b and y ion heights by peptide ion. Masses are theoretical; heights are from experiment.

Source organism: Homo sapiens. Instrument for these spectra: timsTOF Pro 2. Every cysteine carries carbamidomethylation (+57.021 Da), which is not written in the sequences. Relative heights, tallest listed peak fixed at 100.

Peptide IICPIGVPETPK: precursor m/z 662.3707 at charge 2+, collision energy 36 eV
227.175 / 22 (b2+)
244.166 / 28 (y2+)
345.213 / 25 (y3+)
387.206 / 52 (b3+)
484.259 / 21 (b4+)
571.309 / 100 (y5+)
597.343 / 17 (b5+)
654.364 / 32 (b6+)
670.377 / 19 (y6+)
727.398 / 58 (y7+)
840.483 / 29 (y8+)
937.535 / 85 (y9+)
1097.566 / 14 (y10+)

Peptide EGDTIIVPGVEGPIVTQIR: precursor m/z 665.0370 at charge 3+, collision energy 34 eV
403.146 / 53 (b4+)
413.761 / 67 (y7++)
516.230 / 81 (b5+)
517.309 / 100 (y4+)
556.327 / 78 (y10++)
616.378 / 64 (y5+)
629.314 / 88 (b6+)
633.364 / 94 (y12++)
682.898 / 77 (y13++)
728.383 / 16 (b7+)
729.462 / 47 (y6+)
826.515 / 26 (y7+)
882.457 / 95 (b9+)
883.536 / 37 (y8+)
981.525 / 51 (b10+)
1012.579 / 29 (y9+)
1168.668 / 74 (y11+)

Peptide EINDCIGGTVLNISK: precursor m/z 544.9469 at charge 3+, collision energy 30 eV
243.134 / 100 (b2+)
461.272 / 69 (y4+)
472.204 / 64 (b4+)
574.356 / 73 (y5+)
632.234 / 68 (b5+)
673.424 / 63 (y6+)
774.472 / 33 (y7+)
831.493 / 55 (y8+)
859.361 / 51 (b8+)
888.515 / 53 (y9+)